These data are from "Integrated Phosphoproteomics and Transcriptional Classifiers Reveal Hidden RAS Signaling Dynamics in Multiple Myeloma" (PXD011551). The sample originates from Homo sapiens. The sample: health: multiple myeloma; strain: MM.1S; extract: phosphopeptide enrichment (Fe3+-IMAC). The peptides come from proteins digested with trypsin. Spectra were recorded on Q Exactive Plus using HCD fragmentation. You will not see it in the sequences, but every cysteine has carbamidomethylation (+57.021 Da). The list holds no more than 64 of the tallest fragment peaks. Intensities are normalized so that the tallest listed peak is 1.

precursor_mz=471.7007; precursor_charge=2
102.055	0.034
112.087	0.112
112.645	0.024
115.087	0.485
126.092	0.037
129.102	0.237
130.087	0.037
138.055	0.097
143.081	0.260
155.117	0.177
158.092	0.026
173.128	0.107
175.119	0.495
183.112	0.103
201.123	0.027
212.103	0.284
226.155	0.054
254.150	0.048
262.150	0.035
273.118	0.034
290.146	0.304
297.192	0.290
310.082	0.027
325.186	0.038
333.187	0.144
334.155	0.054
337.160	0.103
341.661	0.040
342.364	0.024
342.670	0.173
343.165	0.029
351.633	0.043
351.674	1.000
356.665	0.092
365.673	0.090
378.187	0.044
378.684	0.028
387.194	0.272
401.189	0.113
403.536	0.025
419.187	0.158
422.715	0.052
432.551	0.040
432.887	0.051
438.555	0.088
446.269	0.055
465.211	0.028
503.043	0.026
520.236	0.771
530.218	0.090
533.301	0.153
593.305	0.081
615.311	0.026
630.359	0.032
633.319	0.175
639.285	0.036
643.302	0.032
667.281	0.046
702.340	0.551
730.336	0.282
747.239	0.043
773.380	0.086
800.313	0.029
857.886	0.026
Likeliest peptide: AAS(+79.97)LTEDR
Estimated probability: 0.99
PTMs: phosphorylation on S3
Calculated mass: 941.3855 Da
Mass error: +1.4 ppm
Matched intensity: 61%
Cleavages seen: 6 of 7
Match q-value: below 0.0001
From protein: Eukaryotic translation initiation factor 4 gamma 1 (EIF4G1, Q04637)
Location: 1207-1214
Species: Homo sapiens
Assigned peaks:
mz,ion
175.119,y1
290.146,y2
419.187,y3
520.236,y4
633.319,y5
800.313,y6
143.081,b2
310.082,b3
158.092,y1-NH3
273.118,y2-NH3
615.311,y5-H2O
702.340,y6-H3PO4
351.674,y6-H3PO4++
773.380,y7-H3PO4
387.194,y7-H3PO4++
212.103,b3-H3PO4
325.186,b4-H3PO4
115.087,a2
422.715,parent-H3PO4++
102.055,E immonium
112.087,R-NH3 immonium